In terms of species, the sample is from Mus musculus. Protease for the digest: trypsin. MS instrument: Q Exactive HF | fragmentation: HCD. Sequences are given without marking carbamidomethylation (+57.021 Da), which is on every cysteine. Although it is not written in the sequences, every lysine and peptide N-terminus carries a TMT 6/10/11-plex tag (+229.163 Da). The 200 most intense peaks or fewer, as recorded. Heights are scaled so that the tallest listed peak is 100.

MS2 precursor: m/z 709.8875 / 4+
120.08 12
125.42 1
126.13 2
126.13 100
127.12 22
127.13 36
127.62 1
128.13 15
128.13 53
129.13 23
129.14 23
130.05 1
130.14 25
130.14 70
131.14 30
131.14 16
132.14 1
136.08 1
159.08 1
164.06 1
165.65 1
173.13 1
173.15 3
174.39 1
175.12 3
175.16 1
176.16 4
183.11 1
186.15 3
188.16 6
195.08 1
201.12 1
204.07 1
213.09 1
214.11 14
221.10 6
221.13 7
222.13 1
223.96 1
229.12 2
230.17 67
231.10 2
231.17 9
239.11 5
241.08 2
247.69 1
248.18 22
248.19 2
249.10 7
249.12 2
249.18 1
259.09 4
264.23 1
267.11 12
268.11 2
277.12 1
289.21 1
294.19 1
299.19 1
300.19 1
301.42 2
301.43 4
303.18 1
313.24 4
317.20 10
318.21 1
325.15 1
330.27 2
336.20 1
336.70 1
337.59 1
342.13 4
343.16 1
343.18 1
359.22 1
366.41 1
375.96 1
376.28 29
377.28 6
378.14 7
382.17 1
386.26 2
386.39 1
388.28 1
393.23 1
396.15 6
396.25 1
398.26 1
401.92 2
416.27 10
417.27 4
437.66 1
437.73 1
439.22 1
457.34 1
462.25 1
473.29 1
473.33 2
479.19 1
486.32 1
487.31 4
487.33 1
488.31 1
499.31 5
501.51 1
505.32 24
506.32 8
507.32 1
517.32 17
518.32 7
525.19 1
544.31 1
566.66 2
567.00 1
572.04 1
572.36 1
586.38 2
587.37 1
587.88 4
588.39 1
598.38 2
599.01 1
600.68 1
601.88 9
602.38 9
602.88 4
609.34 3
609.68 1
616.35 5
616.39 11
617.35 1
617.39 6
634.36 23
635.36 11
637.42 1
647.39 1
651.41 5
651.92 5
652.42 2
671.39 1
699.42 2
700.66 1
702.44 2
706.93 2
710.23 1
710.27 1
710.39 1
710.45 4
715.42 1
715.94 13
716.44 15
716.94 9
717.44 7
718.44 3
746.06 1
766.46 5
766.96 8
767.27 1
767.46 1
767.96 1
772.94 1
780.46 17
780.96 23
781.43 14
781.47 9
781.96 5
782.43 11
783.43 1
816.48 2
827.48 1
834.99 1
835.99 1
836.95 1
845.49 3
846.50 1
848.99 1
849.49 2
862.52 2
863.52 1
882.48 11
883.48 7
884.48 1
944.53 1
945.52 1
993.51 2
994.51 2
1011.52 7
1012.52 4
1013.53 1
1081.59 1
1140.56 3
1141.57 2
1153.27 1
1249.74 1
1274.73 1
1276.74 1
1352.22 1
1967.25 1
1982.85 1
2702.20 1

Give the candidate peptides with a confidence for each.
SVTVTQKVEEHEETFEEK [99%]

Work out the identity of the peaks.
126.13 is tag reporter, 130.14 is tag reporter, 230.17 is cleaved tag, 128.13 is tag reporter, 127.13 is tag reporter, 131.14 is tag reporter, 376.28 is y1, 130.14 is tag reporter, 505.32 is y2, 780.96 is b10++ 13C, 129.14 is tag reporter, 634.36 is y3, 129.13 is tag reporter, 127.12 is tag reporter, 517.32 is b3, 780.46 is b10++, 131.14 is tag reporter, 716.44 is b9++ 13C, 128.13 is tag reporter, 781.43 is y4, 715.94 is b9++, 120.08 is Imm-F, 267.11 is int. EH, 616.39 is b4, 882.48 is y5, 635.36 is y3 13C, 782.43 is y4 13C, 416.27 is b2, 317.20 is b1, 602.38 is b7++ 13C, 231.17 is cleaved tag 13C, 781.47 is b10++ 13C2, 716.94 is b9++ 13C2, 601.88 is b7++, 506.32 is y2 13C, 221.13 is int. TF-CO, 518.32 is b3 13C, 883.48 is y5 13C, 249.10 is int. EH-H2O, 1011.52 is y6, 717.44 is b9++ 13C3, 378.14 is int. EEH-H2O, 396.15 is int. EEH, 617.39 is b4 13C, 377.28 is y1 13C, 651.41 is b8++, 616.35 is y3-H2O, 239.11 is int. EH-CO, 651.92 is b8++ 13C, 499.31 is b3-H2O, 602.88 is b7++ 13C2, 1012.52 is y6 13C, 259.09 is int. EE, 487.31 is y2-H2O, 417.27 is b2 13C, 609.34 is b12+++, 1140.56 is y7, 845.49 is b6, 849.49 is b11++ 13C, 652.42 is b8++ 13C2, 993.51 is y6-H2O, 268.11 is int. EH 13C, 231.10 is int. ET, 229.12 is int. VE, 126.13 is tag reporter, 249.12 is int. TF, 241.08 is int. EE-H2O, 1141.57 is y7 13C, 586.38 is int. KVE, 598.38 is b4-H2O, 994.51 is y6-H2O 13C, 699.42 is b5-H2O, 706.93 is b9-H2O++, 783.43 is y4 13C2, 486.32 is int. QK, 173.13 is int. VT-CO, 289.21 is a1, 715.42 is int. KVEE, 277.12 is int. FE, 525.19 is int. EEHE, 846.50 is b6 13C, 884.48 is y5 13C2, 588.39 is a4, 848.99 is b11++, 609.68 is b12+++ 13C, 201.12 is int. VT, 1013.53 is y6 13C2, 587.37 is int. TQK, 318.21 is b1 13C, 388.28 is a2, 222.13 is int. TF-CO 13C, 398.26 is b2-H2O, 507.32 is y2 13C2, 213.09 is int. ET-H2O, 457.34 is int. KV, 183.11 is int. VT-H2O, 488.31 is y2-H2O 13C, 827.48 is b6-H2O, 300.19 is int. VTV, 617.35 is y3-H2O 13C, 132.14 is tag reporter 13C

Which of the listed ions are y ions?
y1, y2, y3, y4, y5, y6 and y7.

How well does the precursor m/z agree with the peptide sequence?
The expected m/z is 709.8850, making the error +3.5 ppm.

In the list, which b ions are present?
b1, b2, b3, b4, b6, b7, b8, b9, b10, b11 and b12.